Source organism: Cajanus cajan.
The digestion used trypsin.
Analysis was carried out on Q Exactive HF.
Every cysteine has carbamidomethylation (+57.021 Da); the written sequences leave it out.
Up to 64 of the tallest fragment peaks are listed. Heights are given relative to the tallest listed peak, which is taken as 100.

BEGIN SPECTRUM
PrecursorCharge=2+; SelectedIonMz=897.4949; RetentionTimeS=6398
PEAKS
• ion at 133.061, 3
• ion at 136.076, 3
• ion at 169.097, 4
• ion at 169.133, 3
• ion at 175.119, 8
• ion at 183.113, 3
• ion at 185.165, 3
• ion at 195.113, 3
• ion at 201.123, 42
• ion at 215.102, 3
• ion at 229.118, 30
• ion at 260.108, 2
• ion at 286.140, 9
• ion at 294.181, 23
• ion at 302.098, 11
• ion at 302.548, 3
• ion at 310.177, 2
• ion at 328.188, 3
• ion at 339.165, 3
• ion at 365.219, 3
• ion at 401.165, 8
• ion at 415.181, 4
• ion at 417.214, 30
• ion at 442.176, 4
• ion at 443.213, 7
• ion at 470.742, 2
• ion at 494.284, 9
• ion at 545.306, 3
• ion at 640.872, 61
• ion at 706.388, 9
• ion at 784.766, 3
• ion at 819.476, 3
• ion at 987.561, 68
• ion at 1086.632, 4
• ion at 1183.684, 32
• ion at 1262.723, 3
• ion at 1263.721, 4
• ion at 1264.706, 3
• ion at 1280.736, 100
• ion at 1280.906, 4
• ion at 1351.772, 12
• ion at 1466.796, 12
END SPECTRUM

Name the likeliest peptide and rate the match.
DIVDAPPVPALSFSPLR (99%)

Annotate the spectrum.
175.119 y1, 706.388 y6, 819.476 y7, 987.561 y9, 494.284 y9^2, 1086.632 y10, 1183.684 y11, 1280.736 y12, 640.872 y12^2, 1351.772 y13, 1466.796 y14, 229.118 b2, 328.188 b3, 443.213 b4, 1262.723 y12-H2O, 1263.721 y12-NH3, 310.177 b3-H2O, 201.123 a2, 169.097 AP internal, 195.113 PP internal, 215.102 VD internal, 286.140 VDA internal, 294.181 PPV internal, 365.219 APPV internal

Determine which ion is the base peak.
m/z 1280.736 is labelled y12, which refers to the last 12 residues (PPVPALSFSPLR), charge 1+.

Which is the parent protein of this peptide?
Probable glutamyl endopeptidase, chloroplastic (KK1_030772, A0A151RYR0), residues 100 to 116.